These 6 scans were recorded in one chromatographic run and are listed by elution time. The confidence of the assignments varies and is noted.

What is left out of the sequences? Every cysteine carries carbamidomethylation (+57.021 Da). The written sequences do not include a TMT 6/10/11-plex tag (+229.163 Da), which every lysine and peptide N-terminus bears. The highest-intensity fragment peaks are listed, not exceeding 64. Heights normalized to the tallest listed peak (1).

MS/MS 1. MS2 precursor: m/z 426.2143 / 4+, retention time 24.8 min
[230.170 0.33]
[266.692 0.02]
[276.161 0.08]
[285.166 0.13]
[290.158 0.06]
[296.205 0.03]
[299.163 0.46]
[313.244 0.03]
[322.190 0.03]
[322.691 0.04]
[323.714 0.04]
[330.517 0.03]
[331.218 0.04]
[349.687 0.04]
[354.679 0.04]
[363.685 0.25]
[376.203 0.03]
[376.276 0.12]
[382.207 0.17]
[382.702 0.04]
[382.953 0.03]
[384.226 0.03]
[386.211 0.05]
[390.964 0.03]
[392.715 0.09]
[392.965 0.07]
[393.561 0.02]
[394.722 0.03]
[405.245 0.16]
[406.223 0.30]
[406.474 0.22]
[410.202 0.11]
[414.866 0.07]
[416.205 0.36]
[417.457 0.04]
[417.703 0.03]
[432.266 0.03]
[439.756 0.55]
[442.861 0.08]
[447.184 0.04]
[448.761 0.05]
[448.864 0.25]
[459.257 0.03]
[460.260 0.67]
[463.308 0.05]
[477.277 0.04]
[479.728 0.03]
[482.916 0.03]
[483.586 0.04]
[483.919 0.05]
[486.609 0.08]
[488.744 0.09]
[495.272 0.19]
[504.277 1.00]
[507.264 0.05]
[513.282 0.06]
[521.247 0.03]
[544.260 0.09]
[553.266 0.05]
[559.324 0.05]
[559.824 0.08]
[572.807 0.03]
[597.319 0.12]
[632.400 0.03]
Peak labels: {"376.276": "y1+ +K", "266.692": "y2++ +R", "323.714": "y3++ +N", "405.245": "y4++ +Y", "488.744": "y5++ +S[Phospho]", "553.266": "y6++ +E", "414.866": "y7+++ +H", "331.218": "b1+ +T", "460.260": "b2+ +E", "597.319": "b3+ +H", "299.163": "b3++", "363.685": "b4++ +E", "447.184": "b5++ +S[Phospho]", "442.861": "b8+++ +YNR", "439.756": "y5-H3PO4++", "504.277": "y6-H3PO4++", "544.260": "y6-H2O++", "572.807": "y7-H3PO4++", "290.158": "b3-H2O++", "354.679": "b4-H2O++", "479.728": "b6-H3PO4++", "432.266": "a2+", "230.170": "cleaved tag"}
Call: TEHES[Phospho]YNRK
Estimated confidence: 0.99
Mods: phosphorylation on S5
Molecular formula: C64[13C]8H115N18[15N]2O25P
Residues whose order the peaks leave open: none

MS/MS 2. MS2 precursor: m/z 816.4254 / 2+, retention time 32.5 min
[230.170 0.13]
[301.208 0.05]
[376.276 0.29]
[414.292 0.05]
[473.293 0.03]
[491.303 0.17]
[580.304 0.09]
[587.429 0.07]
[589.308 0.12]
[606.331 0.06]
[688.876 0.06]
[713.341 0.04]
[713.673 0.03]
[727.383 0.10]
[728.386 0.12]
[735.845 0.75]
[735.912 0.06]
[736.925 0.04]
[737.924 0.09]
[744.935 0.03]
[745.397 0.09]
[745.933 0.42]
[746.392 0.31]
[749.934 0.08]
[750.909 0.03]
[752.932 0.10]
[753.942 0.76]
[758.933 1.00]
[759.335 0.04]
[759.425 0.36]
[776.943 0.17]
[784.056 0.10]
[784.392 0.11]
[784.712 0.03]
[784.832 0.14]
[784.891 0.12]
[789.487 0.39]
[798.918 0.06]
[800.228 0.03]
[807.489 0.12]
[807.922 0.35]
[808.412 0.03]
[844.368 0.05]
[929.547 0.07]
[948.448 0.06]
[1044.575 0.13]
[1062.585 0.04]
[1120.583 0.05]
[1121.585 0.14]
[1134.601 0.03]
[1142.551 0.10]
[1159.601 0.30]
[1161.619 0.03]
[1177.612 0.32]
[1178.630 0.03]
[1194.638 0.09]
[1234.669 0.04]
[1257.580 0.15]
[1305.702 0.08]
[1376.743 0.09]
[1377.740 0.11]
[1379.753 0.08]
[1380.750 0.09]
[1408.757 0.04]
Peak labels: {"376.276": "y1+ +K", "301.208": "b1+ +A", "414.292": "b2+ +L", "745.397": "b5+ +SED", "789.487": "y5-H3PO4+", "1120.583": "y8-H3PO4+", "727.383": "b5-H2O+", "807.922": "parent-NH3++", "230.170": "cleaved tag"}
Call: ALSEDS[Phospho]TSRK
Estimated confidence: 0.40
Alternatives: ALSEDSTS[Phospho]RK, 0.20; ALSEDST[Phospho]SRK, 0.20; ALS[Phospho]EDSTSRK, 0.05
Same sequence; the site is what is uncertain.

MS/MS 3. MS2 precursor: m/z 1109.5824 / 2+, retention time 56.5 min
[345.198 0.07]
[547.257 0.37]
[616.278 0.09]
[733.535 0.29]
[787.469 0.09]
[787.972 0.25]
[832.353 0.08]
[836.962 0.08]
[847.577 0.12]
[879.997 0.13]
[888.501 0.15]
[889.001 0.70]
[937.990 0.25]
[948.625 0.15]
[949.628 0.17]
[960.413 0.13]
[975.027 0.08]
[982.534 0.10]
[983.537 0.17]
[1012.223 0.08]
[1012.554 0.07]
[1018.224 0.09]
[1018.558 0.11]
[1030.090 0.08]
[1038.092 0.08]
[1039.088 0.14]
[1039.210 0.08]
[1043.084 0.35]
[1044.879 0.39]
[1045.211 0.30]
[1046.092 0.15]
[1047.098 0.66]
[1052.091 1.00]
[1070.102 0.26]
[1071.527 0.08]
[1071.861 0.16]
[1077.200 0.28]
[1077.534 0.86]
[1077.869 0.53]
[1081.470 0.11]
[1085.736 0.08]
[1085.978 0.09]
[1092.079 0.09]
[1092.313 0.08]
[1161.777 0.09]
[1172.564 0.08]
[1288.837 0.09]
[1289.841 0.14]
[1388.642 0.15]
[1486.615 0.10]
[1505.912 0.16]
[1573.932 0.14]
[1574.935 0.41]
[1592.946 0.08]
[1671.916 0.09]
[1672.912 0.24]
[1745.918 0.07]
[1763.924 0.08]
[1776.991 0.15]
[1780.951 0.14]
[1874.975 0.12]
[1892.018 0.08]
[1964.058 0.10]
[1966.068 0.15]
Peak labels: {"733.535": "y2+ +KK", "847.577": "y3+ +N", "948.625": "y4+ +T", "1288.837": "y7+ +QVL", "1671.916": "y10+ +SS[Phospho]E", "345.198": "b1+ +D", "547.257": "b3+ +SD", "1573.932": "y10-H3PO4+", "787.469": "y10-H3PO4++", "888.501": "y12-H3PO4++", "616.278": "b4-H2O+", "832.353": "b6-H3PO4+", "960.413": "b7-H3PO4+", "1172.564": "b9-H3PO4+", "949.628": "y4+ iso1"}
Call: DSDSS[Phospho]EQVLTNKK
Estimated confidence: 0.60
Alternatives: DSDS[Phospho]SEQVLTNKK, 0.40
Same sequence; the site is what is uncertain.

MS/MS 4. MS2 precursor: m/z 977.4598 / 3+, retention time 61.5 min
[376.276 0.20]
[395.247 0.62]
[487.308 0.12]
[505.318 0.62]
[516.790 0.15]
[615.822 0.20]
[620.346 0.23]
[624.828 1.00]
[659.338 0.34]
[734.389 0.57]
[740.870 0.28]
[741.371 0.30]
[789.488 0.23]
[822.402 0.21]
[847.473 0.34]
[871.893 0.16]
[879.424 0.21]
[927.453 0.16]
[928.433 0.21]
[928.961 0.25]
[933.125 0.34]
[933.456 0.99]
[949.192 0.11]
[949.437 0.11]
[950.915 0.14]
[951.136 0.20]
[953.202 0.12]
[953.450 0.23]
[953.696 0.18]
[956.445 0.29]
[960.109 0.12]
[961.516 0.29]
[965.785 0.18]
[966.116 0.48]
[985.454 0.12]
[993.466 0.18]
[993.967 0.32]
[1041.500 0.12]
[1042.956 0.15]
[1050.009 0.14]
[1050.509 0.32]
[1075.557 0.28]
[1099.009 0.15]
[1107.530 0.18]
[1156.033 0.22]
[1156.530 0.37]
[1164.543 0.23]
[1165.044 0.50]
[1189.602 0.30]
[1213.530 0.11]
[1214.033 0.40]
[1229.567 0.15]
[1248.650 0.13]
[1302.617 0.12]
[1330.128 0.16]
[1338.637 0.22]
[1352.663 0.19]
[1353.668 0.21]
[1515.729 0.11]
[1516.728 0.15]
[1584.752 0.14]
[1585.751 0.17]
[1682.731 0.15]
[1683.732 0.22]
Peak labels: {"376.276": "y1+ +K", "505.318": "y2+ +E", "620.346": "y3+ +D", "734.389": "y4+ +N", "847.473": "y5+ +L", "961.516": "y6+ +N", "1075.557": "y7+ +N", "1189.602": "y8+ +N", "1352.663": "y9+ +Y", "1515.729": "y10+ +Y", "1682.731": "y11+ +S[Phospho]", "789.488": "b3+ +SKD", "395.247": "b3++", "516.790": "b5++ +NE", "1248.650": "b7+ +TD", "624.828": "b7++", "1213.530": "b16++", "487.308": "y2-H2O+", "1584.752": "y11-H3PO4+", "615.822": "b7-H2O++", "659.338": "b8-H3PO4++", "740.870": "b9-H3PO4++", "822.402": "b10-H3PO4++", "879.424": "b11-H3PO4++", "993.466": "b13-H3PO4++", "1050.009": "b14-H3PO4++", "1164.543": "b16-H3PO4++", "741.371": "b9-H3PO4++ iso1", "993.967": "b13-H3PO4++ iso1", "1050.509": "b14-H3PO4++ iso1", "1165.044": "b16-H3PO4++ iso1", "1353.668": "y9+ iso1", "1516.728": "y10+ iso1", "1585.751": "y11-H3PO4+ iso1", "1683.732": "y11+ iso1"}
Call: SKDNETDS[Phospho]YYNNNLNDEK
Estimated confidence: 0.98
Mods: phosphorylation on S8
Molecular formula: C112[13C]12H192N28[15N]3O48P
Residues whose order the peaks leave open: S1-D3, N4-E5, T6-D7

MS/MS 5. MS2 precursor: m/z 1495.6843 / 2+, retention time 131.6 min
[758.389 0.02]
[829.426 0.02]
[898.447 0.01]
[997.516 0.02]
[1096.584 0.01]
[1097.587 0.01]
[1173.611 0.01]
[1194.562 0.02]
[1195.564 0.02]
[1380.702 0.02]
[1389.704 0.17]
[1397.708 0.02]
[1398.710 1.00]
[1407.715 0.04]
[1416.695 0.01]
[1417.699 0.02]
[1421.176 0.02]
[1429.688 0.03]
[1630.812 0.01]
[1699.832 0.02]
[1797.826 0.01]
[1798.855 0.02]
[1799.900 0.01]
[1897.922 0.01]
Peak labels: {"1173.611": "y8+", "1416.695": "y10+ +NE", "758.389": "b5+", "829.426": "b6+ +A", "1194.562": "b9+ +S[Phospho]VV", "898.447": "b7-H3PO4+", "997.516": "b8-H3PO4+", "1096.584": "b9-H3PO4+", "1097.587": "b9-H3PO4+ iso1", "1195.564": "b9+ iso1", "1417.699": "y10+ iso1"}
Call: DNLGEAS[Phospho]VVS[Phospho]NVNENNSSFFTK
Estimated confidence: 0.90
Mods: phosphorylation on S7 and phosphorylation on S10
Molecular formula: C116[13C]8H196N30[15N]2O49P2
Residues whose order the peaks leave open: D1-E5, S7-V9, S10-V12, N13-E14, N15-K22

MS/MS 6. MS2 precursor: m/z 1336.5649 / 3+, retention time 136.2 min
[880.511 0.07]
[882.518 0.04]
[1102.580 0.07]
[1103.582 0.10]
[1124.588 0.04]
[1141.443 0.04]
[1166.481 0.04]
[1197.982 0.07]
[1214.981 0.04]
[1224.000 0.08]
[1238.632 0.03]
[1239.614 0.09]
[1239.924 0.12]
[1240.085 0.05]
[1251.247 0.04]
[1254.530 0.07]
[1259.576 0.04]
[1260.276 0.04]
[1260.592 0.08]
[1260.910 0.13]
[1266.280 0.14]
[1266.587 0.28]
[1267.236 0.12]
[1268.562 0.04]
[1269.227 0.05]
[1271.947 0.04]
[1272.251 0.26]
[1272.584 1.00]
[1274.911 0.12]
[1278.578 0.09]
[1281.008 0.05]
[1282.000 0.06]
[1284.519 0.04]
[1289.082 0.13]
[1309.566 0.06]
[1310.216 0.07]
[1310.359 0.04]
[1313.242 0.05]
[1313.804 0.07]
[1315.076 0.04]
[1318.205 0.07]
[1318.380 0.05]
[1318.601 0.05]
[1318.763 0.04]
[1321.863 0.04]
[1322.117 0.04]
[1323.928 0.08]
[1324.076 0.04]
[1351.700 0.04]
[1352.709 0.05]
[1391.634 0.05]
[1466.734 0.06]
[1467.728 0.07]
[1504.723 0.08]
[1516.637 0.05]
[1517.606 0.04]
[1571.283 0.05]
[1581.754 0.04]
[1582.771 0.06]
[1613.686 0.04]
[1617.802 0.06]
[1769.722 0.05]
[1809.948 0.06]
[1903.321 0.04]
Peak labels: {"880.511": "y5+", "1124.588": "y7+ +ED", "1238.632": "y8+ +N", "1351.700": "y9+ +L", "1466.734": "y10+ +D", "1581.754": "y11+ +D", "1613.686": "y24++", "1352.709": "y9+ iso1", "1467.728": "y10+ iso1"}
Call: S[Phospho]PSSNCSHNSQEYS[Phospho]MDLIDDLNEDNYNLK
Estimated confidence: 0.15
Alternatives: S[Phospho]PSSNCSHNS[Phospho]QEYSMDLIDDLNEDNYNLK, 0.10; S[Phospho]PSSNCS[Phospho]HNSQEYSMDLIDDLNEDNYNLK, 0.10; SPSS[Phospho]NCSHNSQEYS[Phospho]MDLIDDLNEDNYNLK, 0.05
Same sequence; the site is what is uncertain.

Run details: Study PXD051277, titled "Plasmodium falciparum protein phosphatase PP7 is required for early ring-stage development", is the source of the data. Sample source (organism): Plasmodium falciparum 3D7. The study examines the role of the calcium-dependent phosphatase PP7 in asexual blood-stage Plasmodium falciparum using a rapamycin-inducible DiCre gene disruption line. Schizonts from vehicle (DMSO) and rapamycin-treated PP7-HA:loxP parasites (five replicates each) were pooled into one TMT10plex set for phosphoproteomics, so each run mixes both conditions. Recorded for this sample: strain: 3D7 DiCre PP7-HA:loxP; material: schizonts (saponin-lysed parasite pellet); medium: RPMI 1640 with Albumax II in human erythrocytes; extract: SMOAC phosphopeptide enrichment, basic reversed-phase fractionation; tmt channels: vehicle (DMSO) vs rapamycin-induced PP7 disruption, 5 each; fraction: fraction 4. Proteolytic enzyme: trypsin. Instrument: Orbitrap Eclipse (fragmentation by CID).